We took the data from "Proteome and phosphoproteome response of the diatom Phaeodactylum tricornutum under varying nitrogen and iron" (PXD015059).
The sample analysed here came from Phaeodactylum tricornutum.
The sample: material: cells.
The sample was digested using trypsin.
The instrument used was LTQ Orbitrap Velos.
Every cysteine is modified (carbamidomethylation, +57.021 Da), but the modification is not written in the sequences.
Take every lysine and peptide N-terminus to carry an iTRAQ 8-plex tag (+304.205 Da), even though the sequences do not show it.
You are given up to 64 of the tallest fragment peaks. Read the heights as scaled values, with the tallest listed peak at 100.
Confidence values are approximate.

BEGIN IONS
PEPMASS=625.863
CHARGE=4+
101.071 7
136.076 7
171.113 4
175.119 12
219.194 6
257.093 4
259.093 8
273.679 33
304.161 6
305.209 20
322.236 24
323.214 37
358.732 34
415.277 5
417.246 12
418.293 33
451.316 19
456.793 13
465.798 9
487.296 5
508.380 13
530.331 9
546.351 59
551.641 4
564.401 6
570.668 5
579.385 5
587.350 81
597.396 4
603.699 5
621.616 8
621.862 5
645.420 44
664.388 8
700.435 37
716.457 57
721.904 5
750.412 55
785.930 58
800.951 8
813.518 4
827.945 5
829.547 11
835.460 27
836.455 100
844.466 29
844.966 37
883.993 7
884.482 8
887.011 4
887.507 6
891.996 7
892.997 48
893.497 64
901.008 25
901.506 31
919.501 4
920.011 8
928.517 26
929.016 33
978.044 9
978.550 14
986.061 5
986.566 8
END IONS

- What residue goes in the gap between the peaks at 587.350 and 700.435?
  The peaks are 113.085 apart, matching leucine or isoleucine (L/I) with residue mass 113.084.

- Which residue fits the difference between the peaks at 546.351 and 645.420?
  That is a gap of 99.069, so it matches valine (V) (residue mass 99.068).

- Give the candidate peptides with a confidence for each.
  IQVALTAGDRSPSSILGLLER
Confidence: almost certain, 99%

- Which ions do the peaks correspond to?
  101.071 = immonium Q, 171.113 = internal VA, 175.119 = y1, 304.161 = y2, 417.246 = y3, 418.293 = b1, 530.331 = y4, 546.351 = b2, 587.350 = y5, 645.420 = b3, 664.388 = y12++, 700.435 = y6, 716.457 = b4, 721.904 = y13++, 750.412 = y14++, 785.930 = y15++, 800.951 = b13++, 813.518 = y7, 827.945 = y16-NH3++, 829.547 = b5, 835.460 = b14-H2O++, 836.455 = y16++, 844.466 = b14++, 844.966 = b14++ 13C, 883.993 = y17-H2O++, 884.482 = y17-NH3++, 891.996 = b15-H2O++, 892.997 = y17++, 893.497 = y17++ 13C, 901.008 = b15++, 901.506 = b15++ 13C, 919.501 = y18-H2O++, 920.011 = y18-H2O++ 13C, 928.517 = y18++, 929.016 = y18++ 13C, 978.044 = y19++, 978.550 = y19++ 13C, 986.061 = b17++, 986.566 = b17++ 13C

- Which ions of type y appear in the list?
  y1, y2, y3, y4, y5, y6, y7, y12, y13, y14, y15, y16, y17, y18 and y19.